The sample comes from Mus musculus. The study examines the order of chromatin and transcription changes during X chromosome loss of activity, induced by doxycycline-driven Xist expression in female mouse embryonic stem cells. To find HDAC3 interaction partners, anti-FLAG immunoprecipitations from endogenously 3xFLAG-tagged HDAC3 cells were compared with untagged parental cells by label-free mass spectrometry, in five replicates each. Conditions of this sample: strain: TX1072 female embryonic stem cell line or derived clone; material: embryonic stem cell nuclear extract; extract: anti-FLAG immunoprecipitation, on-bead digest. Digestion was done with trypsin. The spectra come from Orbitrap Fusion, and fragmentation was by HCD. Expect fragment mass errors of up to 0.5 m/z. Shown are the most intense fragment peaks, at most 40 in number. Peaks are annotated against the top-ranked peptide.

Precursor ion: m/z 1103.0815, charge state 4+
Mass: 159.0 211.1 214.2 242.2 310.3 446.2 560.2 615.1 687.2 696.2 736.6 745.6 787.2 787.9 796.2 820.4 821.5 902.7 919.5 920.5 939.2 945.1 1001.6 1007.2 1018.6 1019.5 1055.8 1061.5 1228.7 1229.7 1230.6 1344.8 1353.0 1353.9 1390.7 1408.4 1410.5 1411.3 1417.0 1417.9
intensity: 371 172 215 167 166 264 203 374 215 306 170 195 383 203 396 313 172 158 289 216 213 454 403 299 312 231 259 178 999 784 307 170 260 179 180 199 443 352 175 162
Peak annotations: y4+ 446.2 | y5+ +N 560.2 | y7+ +FL 820.4 | y8+ +V 919.5 | y9+ +V 1018.6 | y11+ +PI 1228.7 | y11++ 615.1 | y24++ 1410.5 | b2+ +QI 242.2 | b12+ 1390.7 | b13++ +V 745.6 | b14++ +T 796.2 | b25++ 1417.0 | b25+++ 945.1 | b27+++ +WY 1061.5 | a2+ 214.2 | b26+++ or y26+++ 1007.2 | b24++ or y23-H2O++ 1353.0 | immonium W 159.0 | y7+ M+1 821.5 | y8+ M+1 920.5 | y9+ M+1 1019.5 | y11+ M+1 1229.7
Match: QIIDQDKHALLDVTPNAVDRLNYAQWYPIVVFLNPDSK
Conf.: fairly high
Modified residues: none; Molecular formula: C202H310N52O59; Calculated monoisotopic mass: 4408.2856 Da; Backbone bonds with an ion: 11 of 37; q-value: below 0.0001; Precursor neutral mass: 4408.297 Da